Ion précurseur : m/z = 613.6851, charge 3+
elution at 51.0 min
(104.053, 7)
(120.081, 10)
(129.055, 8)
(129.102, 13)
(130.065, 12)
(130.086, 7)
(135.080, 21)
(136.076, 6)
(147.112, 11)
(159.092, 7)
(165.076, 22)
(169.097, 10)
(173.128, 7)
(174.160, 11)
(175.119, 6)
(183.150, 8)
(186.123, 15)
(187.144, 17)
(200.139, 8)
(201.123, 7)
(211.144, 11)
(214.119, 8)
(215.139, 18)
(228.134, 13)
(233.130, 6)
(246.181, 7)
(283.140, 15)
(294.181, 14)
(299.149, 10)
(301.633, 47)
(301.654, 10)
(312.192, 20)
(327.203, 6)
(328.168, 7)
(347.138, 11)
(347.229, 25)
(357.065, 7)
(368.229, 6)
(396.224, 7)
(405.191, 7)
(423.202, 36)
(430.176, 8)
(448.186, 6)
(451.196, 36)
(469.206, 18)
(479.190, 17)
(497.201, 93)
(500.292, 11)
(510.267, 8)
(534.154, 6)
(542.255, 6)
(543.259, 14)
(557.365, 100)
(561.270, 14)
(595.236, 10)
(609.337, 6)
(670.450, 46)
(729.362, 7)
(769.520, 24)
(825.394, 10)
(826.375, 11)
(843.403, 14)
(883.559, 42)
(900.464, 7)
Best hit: LTMNTPANINVLPITVK (0.99)
PTMs: none
Formula: C82H143N21O24S
Mass error: -0.0 ppm
Explained intensity: 48%
Bond coverage: 11 of 16
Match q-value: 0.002
Protein: Complement C3 (c3.L, A0A1L8H349)
Residues: 401-417
Species: Xenopus laevis
Stretches of unproven order: L1-T2, M3-T5, P6-A7, P13-I14
Fragment matches: 104.053 [imm M] | 129.102 [y1-H2O] | 130.086 [y1-NH3] | 147.112 [y1] | 187.144 [a2] | 215.139 [b2] | 246.181 [y2] | 283.140 [int PAN] | 294.181 [int PIT-H2O] | 312.192 [int PIT] | 327.203 [int INV] | 328.168 [b3-H2O] | 347.138 [int TMN] | 347.229 [y3] | 396.224 [int PANI] | 448.186 [int TMNT] | 510.267 [int PANIN] | 543.259 [b5-H2O] | 557.365 [y5] | 561.270 [b5] | 609.337 [int PANINV] | 670.450 [y6] | 729.362 [b7] | 769.520 [y7] | 825.394 [b8-H2O] | 826.375 [b8-NH3] | 843.403 [b8] | 883.559 [y8]

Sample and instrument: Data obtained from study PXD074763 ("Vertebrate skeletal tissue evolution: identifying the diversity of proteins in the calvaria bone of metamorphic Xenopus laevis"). Species of origin: Xenopus laevis. Recorded for this sample: material: calvaria bone (frontoparietal); time: stage NF60 (metamorphic tadpole). The proteins had been digested by trypsin. Spectra were acquired by HCD fragmentation; the instrument was Q Exactive HF-X.